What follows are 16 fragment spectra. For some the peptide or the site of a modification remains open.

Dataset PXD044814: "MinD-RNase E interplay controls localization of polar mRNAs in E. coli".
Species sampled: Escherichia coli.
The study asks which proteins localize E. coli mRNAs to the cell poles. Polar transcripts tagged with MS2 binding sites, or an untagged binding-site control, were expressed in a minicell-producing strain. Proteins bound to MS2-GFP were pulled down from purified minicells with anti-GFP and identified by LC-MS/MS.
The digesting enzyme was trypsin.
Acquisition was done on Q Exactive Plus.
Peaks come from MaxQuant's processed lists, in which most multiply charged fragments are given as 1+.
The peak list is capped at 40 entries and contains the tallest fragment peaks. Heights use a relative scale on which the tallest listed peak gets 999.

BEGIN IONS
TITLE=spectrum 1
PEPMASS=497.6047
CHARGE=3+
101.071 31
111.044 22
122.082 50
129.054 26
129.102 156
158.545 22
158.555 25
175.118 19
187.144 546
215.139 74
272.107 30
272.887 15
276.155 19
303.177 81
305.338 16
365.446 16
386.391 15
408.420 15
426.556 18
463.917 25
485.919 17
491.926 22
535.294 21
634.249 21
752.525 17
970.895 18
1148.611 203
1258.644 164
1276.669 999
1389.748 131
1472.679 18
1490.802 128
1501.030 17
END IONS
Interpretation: TLQGRVVSDKMEK
Confidence: 0.90
Close rivals: none close
Protein match: Small ribosomal subunit protein uS17 (rpsQ, P0AG65)
Fragment assignments: {"imm. Q": 101.071, "y1-H2O": 129.102, "a2": 187.144, "b2": 215.139, "y2": 276.155, "parent-NH3 3+": 491.926, "y4": 535.294, "y10": 1148.611, "y11-H2O": 1258.644, "y11": 1276.669, "y12": 1389.748, "parent": 1490.802}

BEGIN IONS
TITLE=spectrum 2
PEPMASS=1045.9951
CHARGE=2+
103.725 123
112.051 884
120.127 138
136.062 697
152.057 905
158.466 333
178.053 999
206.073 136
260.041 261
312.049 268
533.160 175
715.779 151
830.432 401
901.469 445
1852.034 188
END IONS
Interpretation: VSDAASNDTESLAGAEQAAGVK
Confidence: 0.60
Close rivals: none close
Fragment assignments: {"y9": 830.432, "y10": 901.469}

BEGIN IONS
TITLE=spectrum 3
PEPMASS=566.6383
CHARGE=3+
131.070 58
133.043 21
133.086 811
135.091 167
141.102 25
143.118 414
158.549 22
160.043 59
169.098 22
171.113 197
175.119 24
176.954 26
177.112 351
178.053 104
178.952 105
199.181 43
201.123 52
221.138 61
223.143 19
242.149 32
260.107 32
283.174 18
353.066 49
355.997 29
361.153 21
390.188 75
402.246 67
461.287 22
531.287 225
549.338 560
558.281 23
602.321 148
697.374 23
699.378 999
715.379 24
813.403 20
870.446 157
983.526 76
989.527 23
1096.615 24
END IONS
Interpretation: GIATC(+57.02)VLLGNPAEINR
Confidence: 0.99
Close rivals: none close
Protein match: Phosphate acetyltransferase (pta, P0A9M8)
Fragment assignments: {"imm. C(cam)": 133.043, "internal PA-CO": 141.102, "a2": 143.118, "internal PA": 169.098, "b2": 171.113, "y1": 175.119, "b3": 242.149, "internal C(+57.02)V": 260.107, "internal TC(+57.02)V": 361.153, "y3": 402.246, "y4": 531.287, "y5": 602.321, "b7-H2O": 697.374, "y6": 699.378, "b7": 715.379, "y8": 870.446, "y9": 983.526, "y10": 1096.615}

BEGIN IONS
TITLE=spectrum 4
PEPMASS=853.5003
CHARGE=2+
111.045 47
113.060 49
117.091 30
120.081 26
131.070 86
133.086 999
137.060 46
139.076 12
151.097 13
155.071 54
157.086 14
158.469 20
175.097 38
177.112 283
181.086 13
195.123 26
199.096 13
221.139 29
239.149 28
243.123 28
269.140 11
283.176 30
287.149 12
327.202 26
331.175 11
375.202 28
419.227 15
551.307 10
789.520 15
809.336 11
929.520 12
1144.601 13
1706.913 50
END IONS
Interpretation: KLERFGKPFMALIR
Confidence: 0.60
Close rivals: none close
Fragment assignments: {"imm. F": 120.081}

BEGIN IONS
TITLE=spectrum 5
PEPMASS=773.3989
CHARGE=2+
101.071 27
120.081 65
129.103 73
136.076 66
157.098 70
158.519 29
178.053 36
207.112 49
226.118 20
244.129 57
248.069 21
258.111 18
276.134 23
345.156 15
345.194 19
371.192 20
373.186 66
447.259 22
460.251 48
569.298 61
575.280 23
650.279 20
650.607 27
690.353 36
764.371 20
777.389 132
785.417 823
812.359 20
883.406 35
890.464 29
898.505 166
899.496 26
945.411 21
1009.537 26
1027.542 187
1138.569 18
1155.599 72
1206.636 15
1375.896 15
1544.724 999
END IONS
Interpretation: GVSFQELPIDGNAAK
Confidence: 0.99
Close rivals: none close
Protein match: Glutaredoxin 3 (grxC, P0AC64)
Fragment assignments: {"imm. Q": 101.071, "imm. F": 120.081, "a2": 129.103, "b2": 157.098, "b3-H2O": 226.118, "b3": 244.129, "internal QE": 258.111, "internal FQ": 276.134, "internal QEL": 371.192, "b4-H2O": 373.186, "y5": 460.251, "y11-H2O 2+": 569.298, "y6": 575.280, "y8": 785.417, "y9": 898.505, "y10-H2O": 1009.537, "y10": 1027.542, "y11-NH3": 1138.569, "y11": 1155.599}

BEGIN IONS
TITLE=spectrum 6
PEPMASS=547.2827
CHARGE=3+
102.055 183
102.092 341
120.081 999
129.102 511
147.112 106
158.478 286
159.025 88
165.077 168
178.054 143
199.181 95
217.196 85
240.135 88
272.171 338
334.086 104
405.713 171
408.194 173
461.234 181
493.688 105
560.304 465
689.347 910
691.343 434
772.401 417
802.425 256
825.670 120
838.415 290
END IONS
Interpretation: ATEKGFGFLEVDAQK
Confidence: 0.90
Close rivals: none close
Protein match: Exoribonuclease 2 (rnb, Q8X7D6)
Fragment assignments: {"imm. E": 102.055, "imm. F": 120.081, "y1-H2O": 129.102, "y1": 147.112, "y4": 461.234, "y5": 560.304, "y6": 689.347, "b7": 691.343, "y7": 802.425, "b8": 838.415}

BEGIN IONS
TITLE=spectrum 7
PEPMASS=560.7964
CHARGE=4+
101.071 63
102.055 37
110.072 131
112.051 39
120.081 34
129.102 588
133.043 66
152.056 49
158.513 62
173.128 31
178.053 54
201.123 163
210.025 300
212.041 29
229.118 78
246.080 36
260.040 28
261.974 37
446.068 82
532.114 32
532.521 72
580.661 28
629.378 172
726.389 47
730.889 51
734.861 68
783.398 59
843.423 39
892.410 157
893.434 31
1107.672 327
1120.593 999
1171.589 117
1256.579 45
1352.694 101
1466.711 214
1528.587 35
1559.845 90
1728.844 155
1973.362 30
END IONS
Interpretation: IKAAQYVASHPGEVC(+57.02)PAKWK
Confidence: 0.90
Close rivals: none close
Protein match: Alkyl hydroperoxide reductase C (ahpC, P0AE10)
Fragment assignments: {"imm. Q": 101.071, "imm. E": 102.055, "imm. H": 110.072, "y1-H2O": 129.102, "imm. C(cam)": 133.043, "y19 4+": 532.521, "y5": 629.378, "b14 2+": 726.389, "y14 2+": 783.398, "y10": 1171.589, "b13": 1352.694, "y13": 1466.711, "y15": 1728.844}

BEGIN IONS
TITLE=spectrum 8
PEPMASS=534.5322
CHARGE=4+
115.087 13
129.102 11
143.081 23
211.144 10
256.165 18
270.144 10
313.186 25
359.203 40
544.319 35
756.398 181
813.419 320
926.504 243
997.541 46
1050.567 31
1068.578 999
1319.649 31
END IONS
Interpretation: TKIVC(+57.02)TIGPKTESEEMLAK
Confidence: 0.60
Close rivals: none close
Fragment assignments: {"y1-H2O": 129.102, "y12": 1319.649}

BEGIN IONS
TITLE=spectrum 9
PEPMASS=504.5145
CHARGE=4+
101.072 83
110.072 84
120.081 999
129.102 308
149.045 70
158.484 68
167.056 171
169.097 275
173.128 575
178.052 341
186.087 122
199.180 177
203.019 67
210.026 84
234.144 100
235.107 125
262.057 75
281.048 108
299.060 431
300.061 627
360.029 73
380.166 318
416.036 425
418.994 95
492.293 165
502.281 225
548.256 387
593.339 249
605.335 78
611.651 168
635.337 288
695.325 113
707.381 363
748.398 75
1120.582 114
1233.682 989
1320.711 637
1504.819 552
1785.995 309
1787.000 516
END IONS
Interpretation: HNGAPAFSPDGSKLAFALSK
Confidence: 0.90
Close rivals: none close
Protein match: Tol-Pal system protein TolB (tolB, P0A857)
Fragment assignments: {"imm. H": 110.072, "imm. F": 120.081, "y1-H2O": 129.102, "y2": 234.144, "b4": 380.166, "b6": 548.256, "b7": 695.325, "y12": 1233.682, "y13": 1320.711}

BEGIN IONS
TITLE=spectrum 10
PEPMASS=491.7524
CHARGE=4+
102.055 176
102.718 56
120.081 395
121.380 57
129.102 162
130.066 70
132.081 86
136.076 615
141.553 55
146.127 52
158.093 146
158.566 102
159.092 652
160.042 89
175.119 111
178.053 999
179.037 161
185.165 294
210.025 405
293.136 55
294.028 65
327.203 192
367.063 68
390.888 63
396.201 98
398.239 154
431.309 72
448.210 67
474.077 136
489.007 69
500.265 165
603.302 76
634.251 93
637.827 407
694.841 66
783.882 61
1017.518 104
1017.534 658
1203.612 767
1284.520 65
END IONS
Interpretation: IVNAYEAWEEAEQKRK
Confidence: 0.90
Close rivals: none close
Protein match: PhoH-like protein (ybeZ, P0A9K5)
Fragment assignments: {"imm. E": 102.055, "y1-H2O": 129.102, "imm. Y": 136.076, "imm. W": 159.092, "a2": 185.165, "b3": 327.203, "b4": 398.239, "y3": 431.309, "y8-H2O 2+": 500.265, "y10 2+": 637.827, "y12 2+": 783.882, "y8": 1017.534, "y9": 1203.612}

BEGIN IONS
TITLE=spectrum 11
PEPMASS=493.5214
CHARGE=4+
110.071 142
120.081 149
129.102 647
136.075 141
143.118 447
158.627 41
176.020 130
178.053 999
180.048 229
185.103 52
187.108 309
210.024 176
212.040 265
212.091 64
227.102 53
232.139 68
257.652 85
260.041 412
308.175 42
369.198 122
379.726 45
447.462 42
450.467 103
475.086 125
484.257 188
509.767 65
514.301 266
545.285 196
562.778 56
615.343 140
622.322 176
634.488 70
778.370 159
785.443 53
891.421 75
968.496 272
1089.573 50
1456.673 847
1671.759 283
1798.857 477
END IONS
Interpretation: HQKVVEEAPAPGITPELR
Confidence: 0.90
Close rivals: none close
Protein match: Biotin carboxylase (accC, Q8X9B6)
Fragment assignments: {"imm. H": 110.071, "y4 2+": 257.652, "y5 2+": 308.175, "b9 2+": 509.767, "y4": 514.301, "b10 2+": 545.285, "y5": 615.343, "b12 2+": 622.322, "y7": 785.443, "b10": 1089.573}

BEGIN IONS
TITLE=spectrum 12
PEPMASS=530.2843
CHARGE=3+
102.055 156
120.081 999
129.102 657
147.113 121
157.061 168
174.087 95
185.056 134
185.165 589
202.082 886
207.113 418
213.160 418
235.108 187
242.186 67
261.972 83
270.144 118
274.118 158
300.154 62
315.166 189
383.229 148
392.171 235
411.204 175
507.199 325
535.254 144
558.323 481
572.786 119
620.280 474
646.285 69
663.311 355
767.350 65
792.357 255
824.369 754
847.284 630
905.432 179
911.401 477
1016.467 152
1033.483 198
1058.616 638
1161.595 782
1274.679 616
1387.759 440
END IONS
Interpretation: SNIIKQLEQEQMK
Confidence: 0.99
Close rivals: none close
Protein match: Large ribosomal subunit protein bL19 (rplS, P0A7K8)
Fragment assignments: {"imm. E": 102.055, "y1-H2O": 129.102, "y1": 147.113, "a2": 174.087, "b2-NH3": 185.056, "b2": 202.082, "b3": 315.166, "y4": 535.254, "y9-NH3 2+": 572.786, "y5-NH3": 646.285, "y5": 663.311, "y6": 792.357, "y7": 905.432, "y8-NH3": 1016.467, "y9": 1161.595, "y10": 1274.679, "y11": 1387.759}

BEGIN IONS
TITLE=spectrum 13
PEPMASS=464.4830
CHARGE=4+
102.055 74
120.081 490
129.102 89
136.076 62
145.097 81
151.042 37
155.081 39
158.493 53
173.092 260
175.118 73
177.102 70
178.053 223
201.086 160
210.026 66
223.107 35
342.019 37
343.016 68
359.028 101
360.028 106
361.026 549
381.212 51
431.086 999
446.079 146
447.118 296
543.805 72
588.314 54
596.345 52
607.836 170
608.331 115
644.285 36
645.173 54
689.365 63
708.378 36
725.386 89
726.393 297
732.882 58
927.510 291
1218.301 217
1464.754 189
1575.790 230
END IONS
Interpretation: GGFESYQERVEGNKVR
Confidence: 0.90
Close rivals: none close
Protein match: Catalase HPII (katE, P21179)
Fragment assignments: {"imm. E": 102.055, "imm. F": 120.081, "imm. Y": 136.076, "y1": 175.118, "y9 2+": 543.805, "y10 2+": 607.836, "y11 2+": 689.365, "y12 2+": 732.882, "y12": 1464.754, "y13-H2O": 1575.790}

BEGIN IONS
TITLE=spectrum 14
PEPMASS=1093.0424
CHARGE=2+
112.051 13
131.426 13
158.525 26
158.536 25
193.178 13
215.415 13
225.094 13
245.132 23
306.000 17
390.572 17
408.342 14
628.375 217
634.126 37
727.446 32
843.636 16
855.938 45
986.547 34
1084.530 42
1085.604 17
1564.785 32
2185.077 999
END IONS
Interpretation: LMTEFNYNSVMQVPRVEK
Confidence: 0.90
Close rivals: none close
Protein match: Large ribosomal subunit protein uL5 (rplE, P62401)
Fragment assignments: {"b2": 245.132, "y5": 628.375, "y6": 727.446, "y14 2+": 855.938, "y8": 986.547, "parent-NH3 2+": 1084.530, "y9": 1085.604, "parent": 2185.077}

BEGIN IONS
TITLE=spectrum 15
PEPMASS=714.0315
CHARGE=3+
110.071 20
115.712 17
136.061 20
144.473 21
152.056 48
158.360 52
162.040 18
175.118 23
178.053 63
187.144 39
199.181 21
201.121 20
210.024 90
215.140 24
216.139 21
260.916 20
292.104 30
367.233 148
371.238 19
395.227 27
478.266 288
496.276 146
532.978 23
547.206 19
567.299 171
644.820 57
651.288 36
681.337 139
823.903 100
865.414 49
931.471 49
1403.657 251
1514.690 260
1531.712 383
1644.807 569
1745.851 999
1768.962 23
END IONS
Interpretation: (-17.03)-QGLITLQDDELHINPAHSR
Confidence: 0.99
Close rivals: none close
Protein match: Glycerol-3-phosphate acyltransferase (plsB, P0A7A7)
Fragment assignments: {"imm. H": 110.071, "y1": 175.118, "internal IT-CO": 187.144, "internal IT": 215.140, "a4": 367.233, "b4": 395.227, "b5-H2O": 478.266, "b5": 496.276, "y5": 567.299, "y11 2+": 644.820, "y6": 681.337, "y8": 931.471, "y12": 1403.657, "y13-NH3": 1514.690, "y13": 1531.712, "y14": 1644.807, "y15": 1745.851}

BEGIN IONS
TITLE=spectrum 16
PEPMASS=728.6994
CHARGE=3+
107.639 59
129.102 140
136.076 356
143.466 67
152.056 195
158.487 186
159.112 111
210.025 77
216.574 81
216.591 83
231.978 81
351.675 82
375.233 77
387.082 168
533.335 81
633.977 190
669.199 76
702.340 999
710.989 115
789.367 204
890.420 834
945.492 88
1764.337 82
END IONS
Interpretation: VTNPEKYLYSVTSPDDSLR
Confidence: 0.90
Close rivals: none close
Protein match: Protein HflK (hflK, P0ABC8)
Fragment assignments: {"imm. Y": 136.076, "y6 2+": 351.675, "y3": 375.233, "y6": 702.340, "y7": 789.367, "y8": 890.420, "b8": 945.492}